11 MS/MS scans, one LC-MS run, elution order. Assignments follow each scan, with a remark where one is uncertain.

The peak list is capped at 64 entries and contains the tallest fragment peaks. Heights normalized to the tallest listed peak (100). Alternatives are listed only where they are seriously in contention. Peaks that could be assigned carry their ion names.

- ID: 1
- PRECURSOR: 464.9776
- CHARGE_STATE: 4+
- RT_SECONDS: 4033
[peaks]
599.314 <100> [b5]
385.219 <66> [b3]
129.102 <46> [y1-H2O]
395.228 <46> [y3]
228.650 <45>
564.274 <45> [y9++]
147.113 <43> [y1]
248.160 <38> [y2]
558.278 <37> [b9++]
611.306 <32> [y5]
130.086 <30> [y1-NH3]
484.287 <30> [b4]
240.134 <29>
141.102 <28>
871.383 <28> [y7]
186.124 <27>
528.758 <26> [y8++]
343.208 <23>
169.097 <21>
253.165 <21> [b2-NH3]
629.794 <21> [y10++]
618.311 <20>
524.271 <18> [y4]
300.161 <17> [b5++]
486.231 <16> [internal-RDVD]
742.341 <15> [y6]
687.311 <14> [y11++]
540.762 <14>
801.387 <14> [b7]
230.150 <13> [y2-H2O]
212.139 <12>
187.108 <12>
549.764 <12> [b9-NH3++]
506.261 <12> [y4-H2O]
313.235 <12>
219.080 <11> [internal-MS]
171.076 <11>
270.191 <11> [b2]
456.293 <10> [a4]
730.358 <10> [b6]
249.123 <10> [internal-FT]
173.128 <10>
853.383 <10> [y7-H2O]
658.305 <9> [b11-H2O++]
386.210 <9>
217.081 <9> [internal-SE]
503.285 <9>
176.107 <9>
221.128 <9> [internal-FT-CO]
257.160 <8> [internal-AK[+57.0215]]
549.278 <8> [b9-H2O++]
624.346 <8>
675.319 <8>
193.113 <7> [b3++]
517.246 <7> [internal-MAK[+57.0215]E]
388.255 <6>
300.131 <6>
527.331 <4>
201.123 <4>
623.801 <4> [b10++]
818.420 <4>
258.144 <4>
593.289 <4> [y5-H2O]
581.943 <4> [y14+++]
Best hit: IRDVDMAK[+57.0215]EMSEFTK, probability 0.90
PTMs: carbamidomethylation on K8
Molecular formula: C78H129N21O27S2
Calculated mass: 1855.8808 Da

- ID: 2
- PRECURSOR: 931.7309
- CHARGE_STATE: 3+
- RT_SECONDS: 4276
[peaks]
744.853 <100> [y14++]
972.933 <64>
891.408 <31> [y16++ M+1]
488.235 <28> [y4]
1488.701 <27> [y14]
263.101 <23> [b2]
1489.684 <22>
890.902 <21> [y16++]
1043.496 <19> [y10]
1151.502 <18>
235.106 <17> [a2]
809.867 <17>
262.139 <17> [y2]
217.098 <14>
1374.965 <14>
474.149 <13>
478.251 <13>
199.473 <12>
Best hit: FDDN[+0.9840]GGGSVYYEPNSFGGPKESPEDK, probability 0.45

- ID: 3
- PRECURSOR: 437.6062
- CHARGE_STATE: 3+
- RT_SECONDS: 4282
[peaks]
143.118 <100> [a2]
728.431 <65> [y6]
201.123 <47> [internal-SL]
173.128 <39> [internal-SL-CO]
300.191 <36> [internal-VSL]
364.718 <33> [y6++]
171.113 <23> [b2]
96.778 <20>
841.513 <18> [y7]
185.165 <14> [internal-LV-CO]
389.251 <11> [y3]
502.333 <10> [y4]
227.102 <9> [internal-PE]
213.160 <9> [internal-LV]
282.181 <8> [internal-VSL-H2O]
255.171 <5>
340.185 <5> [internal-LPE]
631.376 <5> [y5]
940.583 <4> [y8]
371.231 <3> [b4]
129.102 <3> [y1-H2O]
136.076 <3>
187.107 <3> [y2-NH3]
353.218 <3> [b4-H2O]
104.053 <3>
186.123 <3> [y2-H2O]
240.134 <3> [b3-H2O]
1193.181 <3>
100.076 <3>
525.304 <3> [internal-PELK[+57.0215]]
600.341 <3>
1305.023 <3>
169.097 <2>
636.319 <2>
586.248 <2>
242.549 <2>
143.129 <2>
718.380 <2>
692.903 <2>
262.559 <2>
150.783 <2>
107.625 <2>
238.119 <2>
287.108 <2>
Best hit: AVSLVLPELK[+57.0215]GK, probability 0.70

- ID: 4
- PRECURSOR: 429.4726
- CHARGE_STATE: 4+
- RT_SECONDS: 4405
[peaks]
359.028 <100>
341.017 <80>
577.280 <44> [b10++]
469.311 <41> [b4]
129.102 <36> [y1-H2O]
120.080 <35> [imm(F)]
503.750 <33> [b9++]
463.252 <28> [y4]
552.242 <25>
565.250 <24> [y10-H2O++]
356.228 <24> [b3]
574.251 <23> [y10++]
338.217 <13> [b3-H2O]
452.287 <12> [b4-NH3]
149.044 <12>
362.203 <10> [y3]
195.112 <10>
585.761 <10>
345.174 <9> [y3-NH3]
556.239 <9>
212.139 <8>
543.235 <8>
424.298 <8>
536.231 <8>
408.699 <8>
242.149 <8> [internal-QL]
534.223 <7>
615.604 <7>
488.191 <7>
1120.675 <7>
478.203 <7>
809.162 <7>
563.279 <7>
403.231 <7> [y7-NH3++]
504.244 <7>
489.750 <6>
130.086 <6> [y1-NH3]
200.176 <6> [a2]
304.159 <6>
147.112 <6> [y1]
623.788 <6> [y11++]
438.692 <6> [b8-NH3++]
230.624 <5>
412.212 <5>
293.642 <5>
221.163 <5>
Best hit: KVQLVGDDLFVTNTK with a calcium ion in place of two protons (+37.947 Da) (unlocalised), probability 0.90
From protein: Enolase (eno, P37869)
Location: 308-322

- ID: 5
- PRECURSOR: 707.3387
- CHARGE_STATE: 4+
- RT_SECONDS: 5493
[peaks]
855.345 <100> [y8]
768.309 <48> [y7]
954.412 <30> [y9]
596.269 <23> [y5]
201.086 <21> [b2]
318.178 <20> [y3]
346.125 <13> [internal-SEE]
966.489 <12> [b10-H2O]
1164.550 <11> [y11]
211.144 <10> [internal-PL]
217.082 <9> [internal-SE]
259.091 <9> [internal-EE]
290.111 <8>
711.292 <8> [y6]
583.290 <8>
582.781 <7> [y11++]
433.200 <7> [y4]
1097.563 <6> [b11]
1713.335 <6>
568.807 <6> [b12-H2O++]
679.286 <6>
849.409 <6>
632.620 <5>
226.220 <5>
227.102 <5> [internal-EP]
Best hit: EAAEGDLKGILGYSEEPLVSGDYN[+0.9840]GNK, probability 0.90
PTMs: deamidation on N24
Molecular formula: C122H188N30O47
Calculated mass: 2825.3243 Da
From protein: Glyceraldehyde-3-phosphate dehydrogenase 1 (gapA, P09124)
Location: 263-289

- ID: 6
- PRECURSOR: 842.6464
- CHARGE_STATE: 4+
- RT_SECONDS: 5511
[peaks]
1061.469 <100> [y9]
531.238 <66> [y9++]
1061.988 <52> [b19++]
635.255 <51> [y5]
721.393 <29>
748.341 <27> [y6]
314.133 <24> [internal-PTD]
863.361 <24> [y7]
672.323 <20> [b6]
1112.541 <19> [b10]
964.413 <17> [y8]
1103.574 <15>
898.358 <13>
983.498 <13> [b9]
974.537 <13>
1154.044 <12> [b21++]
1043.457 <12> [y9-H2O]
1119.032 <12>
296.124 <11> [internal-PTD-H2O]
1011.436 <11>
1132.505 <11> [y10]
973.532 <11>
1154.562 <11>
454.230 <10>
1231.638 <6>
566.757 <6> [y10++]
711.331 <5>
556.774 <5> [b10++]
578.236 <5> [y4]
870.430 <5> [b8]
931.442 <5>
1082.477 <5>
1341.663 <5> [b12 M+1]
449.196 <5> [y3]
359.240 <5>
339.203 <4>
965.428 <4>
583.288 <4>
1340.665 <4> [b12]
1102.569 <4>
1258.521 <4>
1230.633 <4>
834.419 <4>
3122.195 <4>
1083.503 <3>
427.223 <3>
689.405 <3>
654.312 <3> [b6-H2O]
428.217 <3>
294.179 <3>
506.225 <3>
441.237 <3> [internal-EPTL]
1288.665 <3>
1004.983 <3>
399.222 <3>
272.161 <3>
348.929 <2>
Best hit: LDEKGEPTLELN[+0.9840]DKGGYFDLAPTDLGENC[+57.0215]R, probability 0.85
PTMs: deamidation on N12 and carbamidomethylation on C29
Molecular formula: C144H223N37O54S
Calculated mass: 3366.5562 Da
From protein: Glutamine synthetase (glnA, P12425)
Location: 140-169

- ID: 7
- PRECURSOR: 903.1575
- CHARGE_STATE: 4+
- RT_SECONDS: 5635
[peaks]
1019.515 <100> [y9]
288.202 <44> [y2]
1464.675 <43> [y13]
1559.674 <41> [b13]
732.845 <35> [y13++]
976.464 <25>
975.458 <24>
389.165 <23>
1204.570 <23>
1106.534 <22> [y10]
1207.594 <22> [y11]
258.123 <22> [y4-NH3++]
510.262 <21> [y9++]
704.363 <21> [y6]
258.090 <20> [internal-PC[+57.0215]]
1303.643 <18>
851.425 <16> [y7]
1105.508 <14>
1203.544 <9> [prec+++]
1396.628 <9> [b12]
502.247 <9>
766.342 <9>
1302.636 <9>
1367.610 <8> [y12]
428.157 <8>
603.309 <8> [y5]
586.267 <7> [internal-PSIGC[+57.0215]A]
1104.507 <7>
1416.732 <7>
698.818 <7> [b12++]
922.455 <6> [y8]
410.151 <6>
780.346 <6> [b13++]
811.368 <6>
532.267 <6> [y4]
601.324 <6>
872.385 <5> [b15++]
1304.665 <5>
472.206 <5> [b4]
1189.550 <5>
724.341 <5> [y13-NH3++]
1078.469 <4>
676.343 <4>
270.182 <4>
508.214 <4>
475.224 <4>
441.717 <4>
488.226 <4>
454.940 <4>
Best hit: NELDYNPLHDQGYPSIGC[+57.0215]APC[+57.0215]TSPAFTAEDLR selected as M+1, probability 0.90
PTMs: carbamidomethylation on C18 and carbamidomethylation on C21
Molecular formula: C155H230N42O54S2
Calculated mass: 3607.5984 Da
From protein: Adenosine 5'-phosphosulfate reductase 1 (cysH, P94498)
Location: 186-217

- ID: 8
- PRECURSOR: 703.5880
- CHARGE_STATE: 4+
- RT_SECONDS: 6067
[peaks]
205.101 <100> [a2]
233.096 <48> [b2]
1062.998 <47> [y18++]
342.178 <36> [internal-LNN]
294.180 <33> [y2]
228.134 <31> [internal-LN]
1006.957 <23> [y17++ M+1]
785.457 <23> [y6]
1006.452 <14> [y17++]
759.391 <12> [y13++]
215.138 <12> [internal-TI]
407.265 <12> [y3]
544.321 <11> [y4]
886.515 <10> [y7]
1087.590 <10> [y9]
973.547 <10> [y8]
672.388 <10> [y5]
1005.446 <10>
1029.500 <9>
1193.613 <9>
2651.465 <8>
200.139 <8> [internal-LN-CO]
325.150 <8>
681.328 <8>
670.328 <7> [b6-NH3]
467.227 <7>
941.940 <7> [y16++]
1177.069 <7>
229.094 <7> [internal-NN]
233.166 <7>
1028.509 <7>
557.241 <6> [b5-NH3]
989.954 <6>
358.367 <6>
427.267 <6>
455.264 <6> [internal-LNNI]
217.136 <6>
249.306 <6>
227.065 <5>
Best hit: TMLNNIIENNDGPFENSTIQHIFK plus a sodium ion in place of a proton (+21.982 Da), site not determined, probability 0.90
From protein: Protein AroA(G) (aroA, P39912)
Location: 53-76

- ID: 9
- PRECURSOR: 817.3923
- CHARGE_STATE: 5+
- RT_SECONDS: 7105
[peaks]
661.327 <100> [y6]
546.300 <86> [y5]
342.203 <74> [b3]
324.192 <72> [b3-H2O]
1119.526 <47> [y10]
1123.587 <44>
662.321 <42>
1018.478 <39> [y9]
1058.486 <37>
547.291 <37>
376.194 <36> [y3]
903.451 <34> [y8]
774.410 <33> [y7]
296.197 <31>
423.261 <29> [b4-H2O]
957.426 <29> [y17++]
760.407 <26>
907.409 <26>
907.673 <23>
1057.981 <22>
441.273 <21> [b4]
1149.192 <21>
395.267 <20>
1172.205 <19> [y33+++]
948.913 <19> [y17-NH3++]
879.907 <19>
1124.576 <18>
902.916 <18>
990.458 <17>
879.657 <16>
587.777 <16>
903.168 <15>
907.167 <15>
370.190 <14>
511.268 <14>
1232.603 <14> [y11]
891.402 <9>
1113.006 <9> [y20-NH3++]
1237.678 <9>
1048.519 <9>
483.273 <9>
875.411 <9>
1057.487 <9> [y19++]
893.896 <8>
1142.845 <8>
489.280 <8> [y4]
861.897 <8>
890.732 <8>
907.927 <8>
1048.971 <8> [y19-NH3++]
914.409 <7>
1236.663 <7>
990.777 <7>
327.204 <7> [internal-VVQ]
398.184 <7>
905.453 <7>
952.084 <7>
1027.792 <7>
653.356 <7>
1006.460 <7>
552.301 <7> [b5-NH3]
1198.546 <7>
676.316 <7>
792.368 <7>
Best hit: ELVVQAGNTGTQDKATDLQSIQDEISALTDEIDGISNR with a calcium ion in place of two protons (+37.947 Da) (unlocalised), probability 0.40

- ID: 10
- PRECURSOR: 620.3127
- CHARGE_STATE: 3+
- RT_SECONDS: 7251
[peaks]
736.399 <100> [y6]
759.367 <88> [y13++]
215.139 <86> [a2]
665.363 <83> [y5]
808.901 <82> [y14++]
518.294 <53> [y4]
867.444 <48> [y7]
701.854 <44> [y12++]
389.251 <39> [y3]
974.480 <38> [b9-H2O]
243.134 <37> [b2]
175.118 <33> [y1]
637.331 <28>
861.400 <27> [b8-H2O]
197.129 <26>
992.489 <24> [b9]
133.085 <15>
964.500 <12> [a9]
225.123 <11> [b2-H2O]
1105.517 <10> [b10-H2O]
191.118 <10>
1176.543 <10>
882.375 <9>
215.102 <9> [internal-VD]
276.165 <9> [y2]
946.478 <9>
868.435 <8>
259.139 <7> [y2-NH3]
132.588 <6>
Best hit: ELVDEVATLMAFEITR + a sodium ion in place of a proton (+21.982 Da) (site open), probability 0.90
From protein: Uracil phosphoribosyltransferase (upp, P39149)
Location: 31-46

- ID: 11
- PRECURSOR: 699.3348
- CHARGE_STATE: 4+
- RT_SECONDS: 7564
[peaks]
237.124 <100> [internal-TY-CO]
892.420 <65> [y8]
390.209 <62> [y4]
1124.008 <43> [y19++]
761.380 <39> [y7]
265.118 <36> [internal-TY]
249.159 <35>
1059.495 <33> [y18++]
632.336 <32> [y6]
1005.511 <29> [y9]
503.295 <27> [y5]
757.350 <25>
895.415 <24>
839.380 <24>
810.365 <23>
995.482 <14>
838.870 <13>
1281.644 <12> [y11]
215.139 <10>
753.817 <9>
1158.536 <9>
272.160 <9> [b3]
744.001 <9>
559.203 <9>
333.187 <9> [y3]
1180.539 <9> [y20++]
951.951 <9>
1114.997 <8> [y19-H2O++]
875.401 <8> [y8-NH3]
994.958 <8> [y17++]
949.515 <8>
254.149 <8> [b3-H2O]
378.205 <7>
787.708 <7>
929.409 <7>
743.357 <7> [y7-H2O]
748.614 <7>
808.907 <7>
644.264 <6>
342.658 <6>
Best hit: AVTYIEENEEAIIYLIMEELGGTR and a calcium ion in place of two protons (+37.947 Da), position not fixed by the fragments, probability 0.45 or AVTYIEENEEAIIYLIMEEIGGTR and a calcium ion in place of two protons (+37.947 Da), position not fixed by the fragments, probability 0.45
Mass alone cannot separate the I and L versions.

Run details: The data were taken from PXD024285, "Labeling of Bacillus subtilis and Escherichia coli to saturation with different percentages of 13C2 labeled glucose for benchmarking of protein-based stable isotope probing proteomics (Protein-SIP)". The study's record names Escherichia coli and Bacillus subtilis subsp. subtilis 6051-HGW. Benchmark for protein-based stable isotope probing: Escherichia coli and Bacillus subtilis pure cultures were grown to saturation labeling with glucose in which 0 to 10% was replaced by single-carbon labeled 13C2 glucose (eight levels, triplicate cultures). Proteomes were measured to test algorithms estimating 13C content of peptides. Cell pellets lysed in SDS/DTT buffer at 95 °C, FASP tryptic digestion; 400-800 ng peptides on C18 precolumn and 50 cm PepMap C18 column, 140 min gradient, Q Exactive Plus, MS1 resolution 70,000, data-dependent MS/MS. Sample conditions: strain: ATCC 6051; material: cells; medium: Bacillus minimal medium with glucose; treatment: glucose-2-13C labeling; dose: 0% 13C2 glucose (natural abundance). Digestion enzyme: trypsin. Acquired on Q Exactive Plus with HCD.